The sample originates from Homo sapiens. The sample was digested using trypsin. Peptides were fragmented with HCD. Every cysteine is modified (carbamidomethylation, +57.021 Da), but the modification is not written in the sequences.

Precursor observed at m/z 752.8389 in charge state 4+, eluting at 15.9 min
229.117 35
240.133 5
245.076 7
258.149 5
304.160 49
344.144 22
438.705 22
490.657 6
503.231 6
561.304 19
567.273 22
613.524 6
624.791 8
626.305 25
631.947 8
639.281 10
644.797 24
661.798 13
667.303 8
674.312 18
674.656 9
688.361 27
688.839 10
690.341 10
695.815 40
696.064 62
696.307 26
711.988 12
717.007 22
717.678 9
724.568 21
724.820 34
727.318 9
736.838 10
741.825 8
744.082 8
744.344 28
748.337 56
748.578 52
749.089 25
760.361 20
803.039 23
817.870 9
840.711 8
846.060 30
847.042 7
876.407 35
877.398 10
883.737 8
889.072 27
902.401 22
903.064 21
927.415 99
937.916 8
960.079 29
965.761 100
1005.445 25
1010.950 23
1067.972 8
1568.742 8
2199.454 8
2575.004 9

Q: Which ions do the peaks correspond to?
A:
229.12 → b2
245.08 → int. DE
304.16 → y2
344.14 → b3
438.71 → y7++
503.23 → y8++
561.30 → y4
567.27 → y9++
624.79 → y10++
674.31 → y16+++
688.84 → y11++
690.34 → y5
717.01 → y17+++
724.57 → y23++++
724.82 → y23++++ M+1
744.34 → y12-H2O++
748.34 → p-H2O++++
748.58 → p-NH3++++
803.04 → y19+++
817.87 → y13++
846.06 → y20+++
876.41 → y7
889.07 → y21+++
902.40 → b22+++
927.42 → y22+++
937.92 → y15-H2O++
965.76 → y23+++
1005.45 → y8
1010.95 → y16++

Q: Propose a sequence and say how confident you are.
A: LDDEEEEKKEEEEKDKEGEEKEER, probability 99%